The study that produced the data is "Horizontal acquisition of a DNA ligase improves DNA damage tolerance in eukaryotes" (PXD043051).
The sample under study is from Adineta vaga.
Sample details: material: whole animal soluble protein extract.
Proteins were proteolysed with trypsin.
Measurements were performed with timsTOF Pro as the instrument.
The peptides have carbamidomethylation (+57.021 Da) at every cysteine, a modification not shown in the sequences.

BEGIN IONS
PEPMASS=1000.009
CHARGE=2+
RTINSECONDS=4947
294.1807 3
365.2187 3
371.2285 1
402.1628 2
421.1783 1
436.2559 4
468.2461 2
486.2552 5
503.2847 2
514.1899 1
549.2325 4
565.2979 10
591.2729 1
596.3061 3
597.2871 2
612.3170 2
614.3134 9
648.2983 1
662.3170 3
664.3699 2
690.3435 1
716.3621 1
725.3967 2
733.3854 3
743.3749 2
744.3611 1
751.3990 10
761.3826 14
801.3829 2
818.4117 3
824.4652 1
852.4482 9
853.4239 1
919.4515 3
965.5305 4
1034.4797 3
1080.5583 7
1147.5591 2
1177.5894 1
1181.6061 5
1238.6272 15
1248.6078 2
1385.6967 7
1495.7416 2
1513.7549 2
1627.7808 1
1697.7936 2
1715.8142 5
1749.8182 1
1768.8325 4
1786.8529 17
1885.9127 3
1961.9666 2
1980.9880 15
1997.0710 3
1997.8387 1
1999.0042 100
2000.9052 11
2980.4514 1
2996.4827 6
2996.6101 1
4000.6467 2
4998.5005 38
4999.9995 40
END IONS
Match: LVASDQFGTDLTSVEAAFK
Match probability: 99%
Mods: none; Formula: C89H139N21O31; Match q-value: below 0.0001; Neutral mass: 1998.003 Da
Fragment matches: precursor (1999.0042), y17 (1786.8529), y12 (1238.6272), b7 (761.3826), y7 (751.3990), y5 (565.2979), b6 (614.3134), y8 (852.4482), y13 (1385.6967), y10 (1080.5583), y11 (1181.6061), y16 (1715.8142), b5 (486.2552), y17-H2O (1768.8325), y9 (965.5305), y4 (436.2559), b10 (1034.4797), y18 (1885.9127), y3 (365.2187), b8 (818.4117), b6-H2O (596.3061), y2 (294.1807), b9 (919.4515), y7-H2O (733.3854), y6 (664.3699), b7-H2O (743.3749), y14 (1513.7549), y16-H2O (1697.7936), b6-NH3 (597.2871), b5-H2O (468.2461), b11 (1147.5591), int ASDQ (402.1628), y14-H2O (1495.7416), b8-NH3 (801.3829), b12 (1248.6078), b7-NH3 (744.3611), b4 (371.2285)